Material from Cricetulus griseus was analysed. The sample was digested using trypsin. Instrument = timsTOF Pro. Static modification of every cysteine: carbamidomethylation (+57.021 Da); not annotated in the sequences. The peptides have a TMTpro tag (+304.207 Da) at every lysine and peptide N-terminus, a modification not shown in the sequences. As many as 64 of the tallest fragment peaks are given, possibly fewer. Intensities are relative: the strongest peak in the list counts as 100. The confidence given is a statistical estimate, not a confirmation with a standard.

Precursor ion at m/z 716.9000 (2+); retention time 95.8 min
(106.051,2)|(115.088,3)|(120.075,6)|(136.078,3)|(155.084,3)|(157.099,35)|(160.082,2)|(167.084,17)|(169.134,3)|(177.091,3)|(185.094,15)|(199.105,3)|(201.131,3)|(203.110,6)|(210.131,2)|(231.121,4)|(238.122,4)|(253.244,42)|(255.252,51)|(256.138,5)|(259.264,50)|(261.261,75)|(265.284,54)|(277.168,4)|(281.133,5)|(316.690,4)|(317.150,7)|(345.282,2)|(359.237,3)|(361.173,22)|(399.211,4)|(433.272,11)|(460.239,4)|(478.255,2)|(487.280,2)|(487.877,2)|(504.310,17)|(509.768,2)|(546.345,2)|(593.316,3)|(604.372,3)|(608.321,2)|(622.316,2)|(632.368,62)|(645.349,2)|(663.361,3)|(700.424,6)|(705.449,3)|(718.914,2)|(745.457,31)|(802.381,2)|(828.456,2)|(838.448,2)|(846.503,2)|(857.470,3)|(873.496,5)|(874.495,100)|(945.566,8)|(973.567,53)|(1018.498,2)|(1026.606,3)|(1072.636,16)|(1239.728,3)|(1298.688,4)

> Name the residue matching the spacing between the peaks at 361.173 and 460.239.
Subtraction gives 99.066, which matches the residue mass of valine (V) (99.068).

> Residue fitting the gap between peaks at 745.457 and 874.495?
The separation is 129.038, consistent with glutamate (E) at residue mass 129.043.

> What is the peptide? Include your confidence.
QAQIEVVPSAS, probability 99%

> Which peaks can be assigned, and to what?
mz,ion
874.495,b5
632.368,b3
973.567,b6
157.099,internal PS-CO
745.457,b4
361.173,y4
504.310,b2
1072.636,b7
185.094,internal PS
433.272,b1
945.566,a6
460.239,y5
857.470,b5-NH3
604.372,a3
846.503,a5
487.280,b2-NH3
106.051,y1

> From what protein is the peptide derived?
Large ribosomal subunit protein uL11 (LOC100768480, A0A9J7H6B4), residues 100 to 110 (not unique: other genes encoding it, 5).

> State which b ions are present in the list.
b1, b2, b3, b4, b5, b6 and b7.